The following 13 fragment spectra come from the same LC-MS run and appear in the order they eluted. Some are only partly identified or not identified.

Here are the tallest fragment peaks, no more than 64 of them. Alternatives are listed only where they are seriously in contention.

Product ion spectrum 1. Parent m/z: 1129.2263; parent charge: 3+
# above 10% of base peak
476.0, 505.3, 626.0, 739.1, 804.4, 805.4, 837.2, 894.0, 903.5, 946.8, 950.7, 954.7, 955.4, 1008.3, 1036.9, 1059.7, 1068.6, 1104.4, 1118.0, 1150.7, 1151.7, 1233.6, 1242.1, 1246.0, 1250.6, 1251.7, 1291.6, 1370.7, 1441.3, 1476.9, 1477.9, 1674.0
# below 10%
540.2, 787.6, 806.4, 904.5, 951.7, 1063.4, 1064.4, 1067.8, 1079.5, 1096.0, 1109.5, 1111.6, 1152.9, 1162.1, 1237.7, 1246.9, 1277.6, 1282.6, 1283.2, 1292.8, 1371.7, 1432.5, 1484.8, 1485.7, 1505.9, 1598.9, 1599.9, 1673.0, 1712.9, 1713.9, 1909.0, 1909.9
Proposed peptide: [TMT6plex]-K[TMT6plex]FTDEGNPEPVNNN[Deamidated]GYSC[Carbamidomethyl]VPSDEK[TMT6plex]
Probability correct: 70%
Other contenders: [TMT6plex]-K[TMT6plex]FTDEGNPEPVNN[Deamidated]NGYSC[Carbamidomethyl]VPSDEK[TMT6plex], 20%; [TMT6plex]-K[TMT6plex]FTDEGNPEPVN[Deamidated]NNGYSC[Carbamidomethyl]VPSDEK[TMT6plex], 5%
Assigned peaks for the first candidate:
m/z 804.4: y_5+
m/z 1291.6: b_19++
m/z 1476.9: b_9+
m/z 1477.9: b_9+ iso1
m/z 1250.6: b_7+
m/z 739.1: b_9++
m/z 955.4: y_15++
m/z 805.4: y_5+ iso1
m/z 1068.6: y_17++
m/z 1150.7: y_8+
m/z 1251.7: b_7+ iso1
m/z 950.7: b_4+
m/z 1441.3: b_22++
m/z 1008.3: b_14++
m/z 505.3: y_2+
m/z 1242.1: b_18++
m/z 476.0: b_4++
m/z 1059.7: y_17-H2O++
m/z 626.0: b_7++
m/z 837.2: b_11++
m/z 1036.9: b_15++
m/z 894.0: b_12++
m/z 903.5: y_6+
m/z 1674.0: b_11+ iso1
m/z 1370.7: y_10+
m/z 1151.7: y_8+ iso1
m/z 1063.4: y_7+
m/z 1909.9: y_15+
m/z 1282.6: b_19-H2O++
m/z 1673.0: b_11+
m/z 1162.1: b_17++
m/z 1371.7: y_10+ iso1
m/z 951.7: b_4+ iso1
m/z 1485.7: y_11+
m/z 1064.4: y_7+ iso1
m/z 904.5: y_6+ iso1
m/z 1079.5: b_5+
m/z 1109.5: b_16-H2O++
m/z 1505.9: b_23++
m/z 540.2: b_5++

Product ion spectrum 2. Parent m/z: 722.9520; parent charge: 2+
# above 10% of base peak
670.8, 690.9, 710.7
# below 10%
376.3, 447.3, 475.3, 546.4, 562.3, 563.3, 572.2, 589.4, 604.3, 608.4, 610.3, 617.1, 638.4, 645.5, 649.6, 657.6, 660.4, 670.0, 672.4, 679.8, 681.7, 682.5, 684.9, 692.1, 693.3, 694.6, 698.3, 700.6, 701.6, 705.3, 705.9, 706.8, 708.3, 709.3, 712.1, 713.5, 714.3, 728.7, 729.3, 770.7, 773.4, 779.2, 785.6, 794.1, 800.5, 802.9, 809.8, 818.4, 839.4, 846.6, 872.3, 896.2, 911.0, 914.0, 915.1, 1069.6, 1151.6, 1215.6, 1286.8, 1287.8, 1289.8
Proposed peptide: [TMT6plex]-PM[Oxidation]VVINGLK[TMT6plex]
Probability correct: 75%
Other contenders: none in contention
Assigned peaks:
m/z 660.4: y_4+
m/z 376.3: y_1+
m/z 773.4: y_5+
m/z 785.6: b_5+

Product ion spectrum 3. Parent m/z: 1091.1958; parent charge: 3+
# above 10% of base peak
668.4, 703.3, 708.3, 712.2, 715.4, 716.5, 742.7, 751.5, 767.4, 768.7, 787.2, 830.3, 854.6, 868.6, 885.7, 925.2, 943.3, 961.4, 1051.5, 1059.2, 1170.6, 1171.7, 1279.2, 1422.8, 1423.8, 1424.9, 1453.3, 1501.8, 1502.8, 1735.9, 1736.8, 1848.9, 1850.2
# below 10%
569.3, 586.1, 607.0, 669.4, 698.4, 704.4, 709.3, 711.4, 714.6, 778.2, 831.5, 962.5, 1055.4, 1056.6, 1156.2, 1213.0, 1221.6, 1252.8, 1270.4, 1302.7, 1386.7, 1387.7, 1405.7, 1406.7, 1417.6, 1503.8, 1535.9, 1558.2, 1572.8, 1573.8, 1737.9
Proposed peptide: [TMT6plex]-HAMVVC[Carbamidomethyl]QDTDDAYIPLN[Deamidated]HMDPNQK[TMT6plex]
Probability correct: 70%
Other contenders: none in contention
Assigned peaks:
m/z 715.4: y_4+
m/z 787.2: b_12++
m/z 1279.2: b_20++
m/z 712.2: y_10++
m/z 868.6: b_13++
m/z 751.5: b_11++
m/z 716.5: y_4+ iso1
m/z 1848.9: b_14+
m/z 885.7: b_21+++ or y_13++
m/z 767.4: b_5+
m/z 961.4: y_6+
m/z 1501.8: b_11+
m/z 830.3: y_5+
m/z 1051.5: y_16++
m/z 668.4: b_4+
m/z 925.2: b_14++
m/z 1170.6: b_8+
m/z 943.3: y_14++ or y_6-H2O+
m/z 1502.8: b_11+ iso1
m/z 1453.3: y_23++
m/z 1736.8: b_13+ iso1
m/z 1735.9: b_13+
m/z 1171.7: b_8+ iso1
m/z 1055.4: b_7+
m/z 1221.6: b_19++
m/z 1386.7: b_10+
m/z 1405.7: y_10-H2O+
m/z 1056.6: b_7+ iso1
m/z 831.5: y_5+ iso1
m/z 1573.8: b_12+ iso1
m/z 1302.7: y_20++
m/z 1156.2: b_18++
m/z 962.5: y_6+ iso1
m/z 1572.8: b_12+
m/z 1387.7: b_10+ iso1
m/z 669.4: b_4+ iso1
m/z 698.4: y_4-NH3+
m/z 1417.6: y_22++
m/z 569.3: b_3+
m/z 586.1: b_8++

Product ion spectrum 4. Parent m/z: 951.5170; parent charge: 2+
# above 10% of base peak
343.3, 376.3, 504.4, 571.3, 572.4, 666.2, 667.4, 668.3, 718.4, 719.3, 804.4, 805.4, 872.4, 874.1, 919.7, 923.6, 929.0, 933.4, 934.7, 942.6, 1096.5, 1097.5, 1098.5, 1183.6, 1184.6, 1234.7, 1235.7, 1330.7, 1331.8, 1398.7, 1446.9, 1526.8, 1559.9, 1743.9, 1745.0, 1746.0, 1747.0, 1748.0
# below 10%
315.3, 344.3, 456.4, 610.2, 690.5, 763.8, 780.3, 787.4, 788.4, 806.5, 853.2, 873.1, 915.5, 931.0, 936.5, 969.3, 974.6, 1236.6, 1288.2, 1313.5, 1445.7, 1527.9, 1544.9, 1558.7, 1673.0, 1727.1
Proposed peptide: [TMT6plex]-LLDFSYEHYQK[TMT6plex] via the M+1 peak
Probability correct: 99%
Other contenders: none in contention
Assigned peaks:
m/z 571.3: b_3+
m/z 1330.7: y_8+
m/z 804.4: y_4+
m/z 1097.5: b_7+
m/z 667.4: y_3+
m/z 933.4: y_5+
m/z 504.4: y_2+
m/z 376.3: y_1+
m/z 668.3: y_3+ iso1
m/z 343.3: b_1+
m/z 1234.7: b_8+
m/z 666.2: y_8++
m/z 718.4: b_4+
m/z 1183.6: y_7+
m/z 1096.5: y_6+
m/z 1558.7: y_10+
m/z 690.5: a_4+ or b_9-H2O++
m/z 1445.7: y_9+
m/z 456.4: b_2+
m/z 315.3: a_1+
m/z 1313.5: y_8-NH3+
m/z 788.4: b_5-NH3+
m/z 915.5: y_5-H2O+

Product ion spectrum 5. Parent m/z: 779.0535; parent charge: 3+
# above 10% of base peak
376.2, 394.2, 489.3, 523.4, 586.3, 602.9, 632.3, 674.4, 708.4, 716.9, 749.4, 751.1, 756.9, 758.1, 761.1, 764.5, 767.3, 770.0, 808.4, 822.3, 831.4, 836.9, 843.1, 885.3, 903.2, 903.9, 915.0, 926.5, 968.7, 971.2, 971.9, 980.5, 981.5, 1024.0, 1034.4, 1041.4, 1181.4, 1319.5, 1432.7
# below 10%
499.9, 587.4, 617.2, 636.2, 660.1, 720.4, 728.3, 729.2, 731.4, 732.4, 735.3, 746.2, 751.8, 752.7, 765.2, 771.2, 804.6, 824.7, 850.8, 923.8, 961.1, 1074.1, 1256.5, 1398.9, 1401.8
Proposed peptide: [TMT6plex]-YTVDAFDYDLQTGQISNR
Probability correct: 99%
Other contenders: none in contention
Assigned peaks:
m/z 980.5: b_15++
m/z 831.4: b_12++
m/z 376.2: y_3+
m/z 674.4: y_6+
m/z 770.0: y_13-H2O++
m/z 708.4: b_4+
m/z 489.3: y_4+
m/z 1319.5: b_9+
m/z 915.0: b_14-H2O++
m/z 716.9: b_10++
m/z 926.5: b_6+
m/z 1432.7: b_10+
m/z 1024.0: b_16++
m/z 499.9: y_9-H2O++

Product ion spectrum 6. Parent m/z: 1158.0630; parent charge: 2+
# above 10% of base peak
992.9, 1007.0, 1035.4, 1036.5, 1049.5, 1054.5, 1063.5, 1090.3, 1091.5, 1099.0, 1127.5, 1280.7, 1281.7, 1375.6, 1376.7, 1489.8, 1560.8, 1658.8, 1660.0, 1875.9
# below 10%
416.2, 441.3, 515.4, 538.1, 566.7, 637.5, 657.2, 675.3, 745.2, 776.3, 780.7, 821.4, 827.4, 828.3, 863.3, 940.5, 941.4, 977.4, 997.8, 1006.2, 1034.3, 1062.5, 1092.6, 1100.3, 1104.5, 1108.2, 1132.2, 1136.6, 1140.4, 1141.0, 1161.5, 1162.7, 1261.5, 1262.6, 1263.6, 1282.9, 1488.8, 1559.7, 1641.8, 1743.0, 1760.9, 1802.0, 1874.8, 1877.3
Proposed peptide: [TMT6plex]-WVC[Carbamidomethyl]TSGDPQDLAVTDHLAT
Probability correct: 99%
Other contenders: none in contention
Assigned peaks:
m/z 1099.0: b_18++
m/z 1035.4: b_7+
m/z 1063.5: b_17++
m/z 1280.7: y_12+
m/z 1375.6: b_10+
m/z 1658.8: b_13+
m/z 1559.7: b_12+
m/z 1488.8: b_11+
m/z 940.5: y_9+
m/z 515.4: b_2+
m/z 1263.6: y_12-NH3+
m/z 941.4: y_9+ iso1
m/z 827.4: y_8+
m/z 1874.8: b_15+
m/z 416.2: b_1+
m/z 776.3: b_4+
m/z 863.3: b_5+
m/z 1104.5: a_8+
m/z 675.3: b_3+
m/z 441.3: y_4+
m/z 1641.8: b_13-NH3+

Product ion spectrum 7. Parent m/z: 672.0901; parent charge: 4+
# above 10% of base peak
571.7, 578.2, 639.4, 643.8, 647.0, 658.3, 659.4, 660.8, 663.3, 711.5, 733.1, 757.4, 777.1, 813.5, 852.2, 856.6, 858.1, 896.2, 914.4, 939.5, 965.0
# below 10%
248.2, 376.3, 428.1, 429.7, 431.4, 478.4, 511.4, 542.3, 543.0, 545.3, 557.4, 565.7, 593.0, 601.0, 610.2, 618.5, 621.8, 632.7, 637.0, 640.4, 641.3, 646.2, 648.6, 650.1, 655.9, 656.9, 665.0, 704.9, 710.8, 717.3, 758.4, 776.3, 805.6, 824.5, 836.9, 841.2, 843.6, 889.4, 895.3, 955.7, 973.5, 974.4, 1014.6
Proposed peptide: [TMT6plex]-N[Deamidated]LSLVTDC[Carbamidomethyl]MEHALTSTHP[Oxidation]RTR
Probability correct: 30%
Other contenders: [TMT6plex]-N[Deamidated]LSLVTDC[Carbamidomethyl]M[Oxidation]EHALTSTHPRTR, 15%; [TMT6plex]-N[Deamidated]LSLVTDC[Carbamidomethyl]MEHALTSTH[Oxidation]PRTR, 15%
Assigned peaks for the first candidate:
m/z 643.8: y_16+++
m/z 858.1: b_13++
m/z 965.0: y_16++
m/z 658.3: b_4+
m/z 914.4: y_15++
m/z 571.7: y_14+++
m/z 647.0: y_11++
m/z 757.4: b_5+
m/z 578.2: y_10++
m/z 659.4: b_4+ iso1
m/z 777.1: y_13++
m/z 711.5: y_12++
m/z 856.6: y_14++
m/z 758.4: b_5+ iso1
m/z 1014.6: y_17++
m/z 973.5: b_7+

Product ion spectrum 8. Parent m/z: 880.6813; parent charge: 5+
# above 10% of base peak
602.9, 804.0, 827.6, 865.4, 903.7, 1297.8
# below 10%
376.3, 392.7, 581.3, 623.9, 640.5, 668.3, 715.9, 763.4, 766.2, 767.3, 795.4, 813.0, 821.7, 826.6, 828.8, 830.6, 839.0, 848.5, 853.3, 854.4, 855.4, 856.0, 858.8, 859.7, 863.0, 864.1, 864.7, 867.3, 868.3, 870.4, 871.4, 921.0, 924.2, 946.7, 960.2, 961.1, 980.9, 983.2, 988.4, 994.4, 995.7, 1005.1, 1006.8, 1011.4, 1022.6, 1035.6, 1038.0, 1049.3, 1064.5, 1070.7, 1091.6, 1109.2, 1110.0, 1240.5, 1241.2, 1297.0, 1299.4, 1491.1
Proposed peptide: [TMT6plex]-EHVLEDAK[TMT6plex]PESISDTADLALPPEM[Oxidation]PILIDSHALK[TMT6plex] via the M+1 peak
Probability correct: 85%
Other contenders: none in contention
Assigned peaks:
m/z 903.7: y_14++
m/z 865.4: b_20+++
m/z 827.6: b_19+++
m/z 804.0: b_10++ or b_18+++
m/z 960.2: y_15++
m/z 855.4: y_13++
m/z 1240.5: b_19++

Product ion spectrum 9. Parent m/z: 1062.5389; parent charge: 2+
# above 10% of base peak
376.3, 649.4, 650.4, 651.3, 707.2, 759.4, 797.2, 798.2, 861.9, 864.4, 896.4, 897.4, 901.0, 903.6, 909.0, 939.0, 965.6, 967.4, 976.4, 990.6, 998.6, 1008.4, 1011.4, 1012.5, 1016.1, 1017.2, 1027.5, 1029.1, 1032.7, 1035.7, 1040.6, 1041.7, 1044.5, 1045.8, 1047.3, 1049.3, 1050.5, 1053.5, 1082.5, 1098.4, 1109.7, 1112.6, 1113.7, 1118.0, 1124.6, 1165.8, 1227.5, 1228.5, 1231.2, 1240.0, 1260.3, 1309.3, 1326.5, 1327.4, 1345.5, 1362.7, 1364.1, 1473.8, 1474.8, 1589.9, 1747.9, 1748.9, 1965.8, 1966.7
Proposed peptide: no confident match

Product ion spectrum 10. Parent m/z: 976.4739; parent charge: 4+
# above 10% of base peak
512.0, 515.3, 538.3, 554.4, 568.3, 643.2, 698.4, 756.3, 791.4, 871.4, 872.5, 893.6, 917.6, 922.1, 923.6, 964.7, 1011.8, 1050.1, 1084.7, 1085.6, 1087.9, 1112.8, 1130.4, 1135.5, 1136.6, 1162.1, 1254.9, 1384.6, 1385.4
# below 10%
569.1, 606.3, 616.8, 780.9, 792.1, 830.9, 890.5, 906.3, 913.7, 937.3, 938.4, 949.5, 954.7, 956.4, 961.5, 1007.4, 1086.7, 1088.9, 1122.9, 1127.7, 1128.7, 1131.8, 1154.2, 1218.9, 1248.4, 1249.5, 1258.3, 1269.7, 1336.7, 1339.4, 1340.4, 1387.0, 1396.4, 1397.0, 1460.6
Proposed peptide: [TMT6plex]-HGNPNSEGLPYWPVMD[Dehydrated]HDEQYLQLDIQPSVGR
Probability correct: 25%
Other contenders: [TMT6plex]-HGNPNSEGLPYWPVMDHD[Dehydrated]EQYLQLDIQPSVGR, 10%
Assigned peaks for the first candidate:
m/z 923.6: y_23+++
m/z 1050.1: b_25+++
m/z 1130.4: b_27+++
m/z 1162.1: y_20++
m/z 1384.6: y_23++
m/z 871.4: y_8+
m/z 1135.5: b_9+
m/z 1011.8: b_24+++
m/z 515.3: y_5+
m/z 512.0: b_8++
m/z 1087.9: b_26+++
m/z 893.6: b_21+++
m/z 568.3: b_9++
m/z 1254.9: y_21++
m/z 791.4: b_12++
m/z 643.2: y_6+
m/z 1112.8: y_10+ or y_19++
m/z 538.3: b_3+
m/z 1136.6: b_9+ iso1
m/z 698.4: b_11++
m/z 872.5: y_8+ iso1
m/z 756.3: y_7+
m/z 1396.4: b_22++
m/z 937.3: a_7+
m/z 1249.5: b_20-NH3++ or b_20-H2O++
m/z 1258.3: b_20++
m/z 616.8: b_10++
m/z 949.5: y_16++

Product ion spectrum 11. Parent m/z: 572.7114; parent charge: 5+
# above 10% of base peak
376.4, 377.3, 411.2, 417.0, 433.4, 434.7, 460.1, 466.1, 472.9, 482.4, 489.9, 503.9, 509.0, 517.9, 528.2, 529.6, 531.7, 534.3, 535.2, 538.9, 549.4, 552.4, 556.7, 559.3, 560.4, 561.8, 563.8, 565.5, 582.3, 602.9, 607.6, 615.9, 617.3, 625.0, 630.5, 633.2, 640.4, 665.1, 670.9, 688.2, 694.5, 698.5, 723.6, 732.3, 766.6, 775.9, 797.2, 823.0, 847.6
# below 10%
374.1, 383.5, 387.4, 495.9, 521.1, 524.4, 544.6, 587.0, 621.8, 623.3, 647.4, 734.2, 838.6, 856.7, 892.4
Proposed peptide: [TMT6plex]-K[TMT6plex]ADC[Carbamidomethyl]TITM[Oxidation]ADSDLLALMTGK[TMT6plex] via the M+1 peak
Probability correct: 98%
Other contenders: none in contention
Assigned peaks:
m/z 517.9: b_5++
m/z 433.4: y_2+
m/z 732.3: y_12++
m/z 534.3: y_3+
m/z 630.5: a_2+ or y_10-H2O++
m/z 625.0: b_7++
m/z 698.5: b_8++
m/z 376.4: y_1+
m/z 640.4: b_2-H2O+
m/z 535.2: y_3+ iso1
m/z 387.4: b_3++
m/z 856.7: y_14++
m/z 892.4: b_12++
m/z 734.2: b_9++
m/z 647.4: y_4-H2O+

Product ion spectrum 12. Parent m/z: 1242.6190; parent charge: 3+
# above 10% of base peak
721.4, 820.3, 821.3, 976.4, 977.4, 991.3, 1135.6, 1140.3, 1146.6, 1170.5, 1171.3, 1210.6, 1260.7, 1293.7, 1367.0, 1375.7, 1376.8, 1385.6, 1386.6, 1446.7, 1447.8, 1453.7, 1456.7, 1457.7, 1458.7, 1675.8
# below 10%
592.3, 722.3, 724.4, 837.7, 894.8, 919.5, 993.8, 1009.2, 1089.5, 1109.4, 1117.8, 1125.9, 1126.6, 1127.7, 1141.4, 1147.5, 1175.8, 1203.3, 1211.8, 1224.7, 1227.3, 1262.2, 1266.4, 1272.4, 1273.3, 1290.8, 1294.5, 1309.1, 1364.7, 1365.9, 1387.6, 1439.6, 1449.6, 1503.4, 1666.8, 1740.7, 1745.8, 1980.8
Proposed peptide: [TMT6plex]-M[Oxidation]NEDTGTDYLAPWQLAQ[Deamidated]VADGGGIGVVEESK[TMT6plex]
Probability correct: 30%
Other contenders: [TMT6plex]-M[Oxidation]NEDTGTDYLAPWQ[Deamidated]LAQVADGGGIGVVEESK[TMT6plex], 25%; [TMT6plex]-M[Oxidation]N[Deamidated]EDTGTDYLAPWQLAQVADGGGIGVVEESK[TMT6plex], 10%; [TMT6plex]-M[Oxidation]NEDTGTDYLAPWQLAQVADGGGIGVVEESK[TMT6plex] via the M+1 peak, 10%
Assigned peaks for the first candidate:
m/z 1135.6: y_20++
m/z 1456.7: b_11+
m/z 1457.7: b_11+ iso1
m/z 976.4: y_7+ or b_7-H2O+
m/z 1140.3: b_18++
m/z 1385.6: b_10+
m/z 1171.3: y_21++
m/z 1375.7: y_12+
m/z 1386.6: b_10+ iso1
m/z 820.3: y_5+
m/z 1446.7: y_13+
m/z 1453.7: b_26++
m/z 1447.8: y_13+ iso1
m/z 1260.7: y_11+
m/z 1146.6: y_9+
m/z 821.3: y_5+ iso1
m/z 1376.8: y_12+ iso1
m/z 1367.0: y_24++ or b_24-H2O++
m/z 1675.8: b_30++ or y_30++
m/z 721.4: y_4+
m/z 991.3: b_15++
m/z 919.5: y_6+
m/z 993.8: y_18++
m/z 1126.6: y_20-H2O++
m/z 1503.4: b_27++
m/z 1147.5: y_9+ iso1
m/z 1224.7: b_20-H2O++
m/z 1272.4: b_9+
m/z 1273.3: b_9+ iso1
m/z 722.3: y_4+ iso1
m/z 1262.2: b_21++
m/z 1980.8: b_15+
m/z 1089.5: y_8+
m/z 1439.6: b_11-NH3+
m/z 1109.4: b_8+
m/z 1290.8: b_22++
m/z 1745.8: y_16+
m/z 1309.1: y_23++

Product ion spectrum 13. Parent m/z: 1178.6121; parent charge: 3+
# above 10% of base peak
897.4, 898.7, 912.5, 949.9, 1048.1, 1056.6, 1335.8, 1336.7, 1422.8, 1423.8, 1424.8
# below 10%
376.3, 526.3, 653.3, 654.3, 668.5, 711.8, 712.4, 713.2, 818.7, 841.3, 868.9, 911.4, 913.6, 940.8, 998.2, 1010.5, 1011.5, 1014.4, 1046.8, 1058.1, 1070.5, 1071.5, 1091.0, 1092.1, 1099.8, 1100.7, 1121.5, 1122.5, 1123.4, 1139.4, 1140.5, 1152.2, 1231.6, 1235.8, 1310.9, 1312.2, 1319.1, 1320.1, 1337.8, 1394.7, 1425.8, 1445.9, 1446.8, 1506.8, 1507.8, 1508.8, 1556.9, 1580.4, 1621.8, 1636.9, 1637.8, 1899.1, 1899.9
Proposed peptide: [TMT6plex]-VAAELQ[Deamidated]AGTC[Carbamidomethyl]YINNYNVSPVELPFGGYK[TMT6plex]
Probability correct: 40%
Other contenders: [TMT6plex]-VAAELQAGTC[Carbamidomethyl]YIN[Deamidated]NYNVSPVELPFGGYK[TMT6plex], 10%
Assigned peaks for the first candidate:
m/z 1056.6: b_17++
m/z 897.4: y_6+
m/z 1422.8: y_11+
m/z 1423.8: y_11+ iso1
m/z 949.9: b_15++
m/z 1335.8: y_10+
m/z 1507.8: b_12+
m/z 1121.5: y_8-H2O+
m/z 1319.1: b_22++
m/z 713.2: b_5+
m/z 711.8: y_11++
m/z 1122.5: y_8-H2O+ iso1
m/z 1010.5: y_7+
m/z 668.5: y_10++
m/z 1508.8: b_12+ iso1
m/z 1231.6: b_10+
m/z 653.3: y_4+
m/z 1091.0: b_18-H2O++
m/z 1071.5: b_9+
m/z 1394.7: b_11+
m/z 1070.5: y_17++
m/z 1621.8: b_13+
m/z 1152.2: y_18++
m/z 376.3: y_1+

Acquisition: The sample was sourced from Mus musculus. Sample conditions: material: liver; strain: Collaborative Cross inbred strains (mixed); mixed: 10 Collaborative Cross mice of both sexes plus pooled reference channel. Enzymatic digestion was performed using trypsin. Acquisition: CID on Orbitrap Fusion Lumos. Fragments were measured at unit resolution, so match them within 0.5 m/z.